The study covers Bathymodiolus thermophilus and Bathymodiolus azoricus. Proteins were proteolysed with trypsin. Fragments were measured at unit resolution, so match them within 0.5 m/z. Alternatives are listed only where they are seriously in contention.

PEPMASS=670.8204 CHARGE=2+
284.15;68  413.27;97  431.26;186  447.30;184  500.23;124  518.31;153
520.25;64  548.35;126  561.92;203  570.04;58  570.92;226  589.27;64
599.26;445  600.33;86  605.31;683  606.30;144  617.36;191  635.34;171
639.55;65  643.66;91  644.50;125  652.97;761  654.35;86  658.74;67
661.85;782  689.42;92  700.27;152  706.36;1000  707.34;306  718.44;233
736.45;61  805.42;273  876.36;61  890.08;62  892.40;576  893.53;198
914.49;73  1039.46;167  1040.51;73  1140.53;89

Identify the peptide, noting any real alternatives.
EATFSVTGTDANK
Estimated probability: 99%

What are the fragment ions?
b(3)-18	284.15
b(4)-18	431.26
y(4)	447.30
b(5)-18	518.31
y(10)^2+	520.25
y(5)	548.35
y(11)-18^2+	561.92
y(11)^2+	570.92
y(6)	605.31
y(6) iso1	606.30
b(6)-18	617.36
b(6)	635.34
p-18^2+	661.85
y(7)-17	689.42
y(7)	706.36
y(7) iso1	707.34
b(7)-18	718.44
b(7)	736.45
y(8)	805.42
b(9)-18	876.36
y(9)	892.40
y(9) iso1	893.53
y(10)	1039.46
y(10) iso1	1040.51
y(11)	1140.53

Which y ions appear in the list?
y4, y5, y6, y7, y8, y9, y10 and y11.

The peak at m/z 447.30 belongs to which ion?
At m/z 447.30: y(4), corresponding to the last 4 residues (DANK), charge 1+.

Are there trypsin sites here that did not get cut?
No site was missed.

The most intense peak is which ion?
The peak at m/z 706.36 is y(7): the last 7 residues (TGTDANK), charge 1+.